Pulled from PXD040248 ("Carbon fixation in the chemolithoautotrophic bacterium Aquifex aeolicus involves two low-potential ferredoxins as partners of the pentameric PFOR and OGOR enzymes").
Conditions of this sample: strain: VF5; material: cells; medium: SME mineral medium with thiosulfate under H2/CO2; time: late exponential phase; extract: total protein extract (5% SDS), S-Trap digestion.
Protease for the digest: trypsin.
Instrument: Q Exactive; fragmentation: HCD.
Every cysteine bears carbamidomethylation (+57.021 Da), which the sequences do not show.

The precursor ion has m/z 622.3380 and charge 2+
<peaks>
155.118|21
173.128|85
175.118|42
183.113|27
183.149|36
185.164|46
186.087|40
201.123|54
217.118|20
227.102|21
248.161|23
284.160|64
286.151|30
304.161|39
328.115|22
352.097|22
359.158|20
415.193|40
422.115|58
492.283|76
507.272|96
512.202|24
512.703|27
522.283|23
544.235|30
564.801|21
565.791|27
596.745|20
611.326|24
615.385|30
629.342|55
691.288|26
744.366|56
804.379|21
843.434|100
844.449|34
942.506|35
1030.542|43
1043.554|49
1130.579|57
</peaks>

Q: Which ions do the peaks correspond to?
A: 843.43 (y7); 173.13 (a2); 492.28 (y4); 284.16 (b3-H2O); 1130.58 (y10); 744.37 (y6); 629.34 (y5); 201.12 (b2); 1043.55 (y9); 942.51 (y8); 565.79 (y10^2); 183.11 (b2-H2O); 611.33 (y5-H2O); 248.16 (y2); 522.28 (y9^2)

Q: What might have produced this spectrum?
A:
1) ISTVVDHPFTK, firm

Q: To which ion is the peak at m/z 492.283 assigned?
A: m/z 492.283, ion y4, the last 4 residues (PFTK), charge 1+.